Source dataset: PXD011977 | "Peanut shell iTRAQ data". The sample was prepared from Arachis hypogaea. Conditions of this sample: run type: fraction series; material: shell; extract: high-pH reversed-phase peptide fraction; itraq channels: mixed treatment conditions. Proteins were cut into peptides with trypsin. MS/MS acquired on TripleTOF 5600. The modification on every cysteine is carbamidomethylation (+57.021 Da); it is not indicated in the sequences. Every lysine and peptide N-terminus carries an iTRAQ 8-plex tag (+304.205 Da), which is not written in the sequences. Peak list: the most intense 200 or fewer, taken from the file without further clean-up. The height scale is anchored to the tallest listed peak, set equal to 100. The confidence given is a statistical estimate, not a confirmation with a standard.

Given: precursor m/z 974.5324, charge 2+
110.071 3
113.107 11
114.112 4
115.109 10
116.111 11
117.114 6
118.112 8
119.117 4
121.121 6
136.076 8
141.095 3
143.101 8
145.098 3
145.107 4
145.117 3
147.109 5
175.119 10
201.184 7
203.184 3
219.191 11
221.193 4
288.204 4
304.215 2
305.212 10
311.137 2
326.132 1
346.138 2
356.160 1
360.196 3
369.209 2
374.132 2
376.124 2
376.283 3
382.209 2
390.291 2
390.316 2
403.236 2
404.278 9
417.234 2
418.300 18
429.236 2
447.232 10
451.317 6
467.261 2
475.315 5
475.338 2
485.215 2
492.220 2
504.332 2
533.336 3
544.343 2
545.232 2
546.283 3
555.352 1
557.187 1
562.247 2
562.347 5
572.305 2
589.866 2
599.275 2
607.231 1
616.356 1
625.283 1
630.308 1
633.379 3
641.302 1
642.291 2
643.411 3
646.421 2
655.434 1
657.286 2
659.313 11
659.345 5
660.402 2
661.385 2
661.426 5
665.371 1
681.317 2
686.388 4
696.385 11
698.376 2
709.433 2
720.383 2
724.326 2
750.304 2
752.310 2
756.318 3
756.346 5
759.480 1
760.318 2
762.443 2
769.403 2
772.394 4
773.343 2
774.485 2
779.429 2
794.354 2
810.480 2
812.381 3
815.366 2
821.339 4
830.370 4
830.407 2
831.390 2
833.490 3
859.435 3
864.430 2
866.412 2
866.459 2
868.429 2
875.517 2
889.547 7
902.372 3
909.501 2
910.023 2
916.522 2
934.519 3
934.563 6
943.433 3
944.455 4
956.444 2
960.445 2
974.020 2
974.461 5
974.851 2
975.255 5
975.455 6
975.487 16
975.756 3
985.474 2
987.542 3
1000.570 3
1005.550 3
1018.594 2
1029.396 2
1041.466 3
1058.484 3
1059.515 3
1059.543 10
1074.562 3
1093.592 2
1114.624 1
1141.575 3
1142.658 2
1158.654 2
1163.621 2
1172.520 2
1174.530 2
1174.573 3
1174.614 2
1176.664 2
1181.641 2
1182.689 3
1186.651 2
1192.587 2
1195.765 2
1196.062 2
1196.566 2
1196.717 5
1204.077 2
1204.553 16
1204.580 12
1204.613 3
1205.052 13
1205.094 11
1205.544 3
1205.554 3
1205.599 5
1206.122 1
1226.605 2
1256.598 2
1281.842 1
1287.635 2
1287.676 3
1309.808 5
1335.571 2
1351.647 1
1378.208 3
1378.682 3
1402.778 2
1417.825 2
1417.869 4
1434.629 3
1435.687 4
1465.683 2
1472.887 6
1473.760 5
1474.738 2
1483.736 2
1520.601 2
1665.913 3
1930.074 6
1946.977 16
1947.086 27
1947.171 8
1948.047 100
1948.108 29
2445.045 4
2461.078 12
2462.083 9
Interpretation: VASVIDVSTPEELER [0.90]
PTMs: only the fixed ones
Elemental formula: C77[13C]7H142N21[15N]O30
Calculated mass: 1947.0467 Da
Error: +1.8 ppm
Bond coverage: 9 of 14
Observed mass: 1947.050 Da
Order taken from the database: V7-T9, P10-E11, E12-E14
Matched peaks: 113.107 is reporter, 114.112 is reporter, 115.109 is reporter, 116.111 is reporter, 117.114 is reporter, 118.112 is reporter, 119.117 is reporter, 121.121 is reporter, 175.119 is y1, 305.212 is intact tag, 376.283 is a1, 404.278 is b1, 475.315 is b2, 544.343 is b3-H2O, 546.283 is y4, 562.347 is b3, 643.411 is b4-H2O, 661.426 is b4, 772.394 is y6, 889.547 is b6, 943.433 is y8-NH3, 1059.543 is y9, 1158.654 is b9-H2O, 1174.573 is y10, 1176.664 is b9, 1287.635 is y11, 1402.778 is b11, 1473.760 is y13